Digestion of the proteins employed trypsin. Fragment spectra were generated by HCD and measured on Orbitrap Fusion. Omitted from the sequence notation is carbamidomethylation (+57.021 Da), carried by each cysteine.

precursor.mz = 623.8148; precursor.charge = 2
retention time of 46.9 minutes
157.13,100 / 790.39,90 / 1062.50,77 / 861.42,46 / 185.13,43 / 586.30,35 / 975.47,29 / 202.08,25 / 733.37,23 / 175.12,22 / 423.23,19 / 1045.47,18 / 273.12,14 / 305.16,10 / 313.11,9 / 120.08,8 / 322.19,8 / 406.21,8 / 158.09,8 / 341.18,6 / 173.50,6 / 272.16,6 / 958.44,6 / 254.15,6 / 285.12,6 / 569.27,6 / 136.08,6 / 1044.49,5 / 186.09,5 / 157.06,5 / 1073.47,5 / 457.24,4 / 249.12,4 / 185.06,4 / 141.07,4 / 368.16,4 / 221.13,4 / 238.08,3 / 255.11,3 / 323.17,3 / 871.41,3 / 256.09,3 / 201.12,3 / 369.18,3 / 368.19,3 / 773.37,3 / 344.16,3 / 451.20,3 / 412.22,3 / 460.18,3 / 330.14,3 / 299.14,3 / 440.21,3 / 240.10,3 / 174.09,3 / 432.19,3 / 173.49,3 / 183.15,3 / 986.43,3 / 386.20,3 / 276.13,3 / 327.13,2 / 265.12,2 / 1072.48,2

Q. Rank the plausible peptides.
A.
* ALSNAGFYTFR: confident

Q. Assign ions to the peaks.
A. 120.08 -> imm. F | 136.08 -> imm. Y | 157.13 -> a2 | 158.09 -> y1-NH3 | 174.09 -> internal SN-CO | 175.12 -> y1 | 185.13 -> b2 | 186.09 -> internal NA | 201.12 -> internal LS | 202.08 -> internal SN | 221.13 -> internal TF-CO | 249.12 -> internal TF | 254.15 -> b3-H2O | 255.11 -> internal SNA-H2O | 265.12 -> internal YT | 272.16 -> b3 | 273.12 -> internal SNA | 276.13 -> internal AGF | 305.16 -> y2-NH3 | 322.19 -> y2 | 330.14 -> internal SNAG | 368.16 -> internal GFY | 368.19 -> b4-H2O | 369.18 -> b4-NH3 | 386.20 -> b4 | 406.21 -> y3-NH3 | 423.23 -> y3 | 440.21 -> b5-NH3 | 457.24 -> b5 | 569.27 -> y4-NH3 | 586.30 -> y4 | 733.37 -> y5 | 773.37 -> y6-NH3 | 790.39 -> y6 | 861.42 -> y7 | 958.44 -> y8-NH3 | 975.47 -> y8 | 1044.49 -> y9-H2O | 1045.47 -> y9-NH3 | 1062.50 -> y9

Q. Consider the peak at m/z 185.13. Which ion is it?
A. That's b2 at m/z 185.13, in other words the first 2 residues (AL), charge 1+.

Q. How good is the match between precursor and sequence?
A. From the calculated m/z, 623.8144, an error of +0.7 ppm follows.

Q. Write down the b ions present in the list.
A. b2, b3, b4 and b5.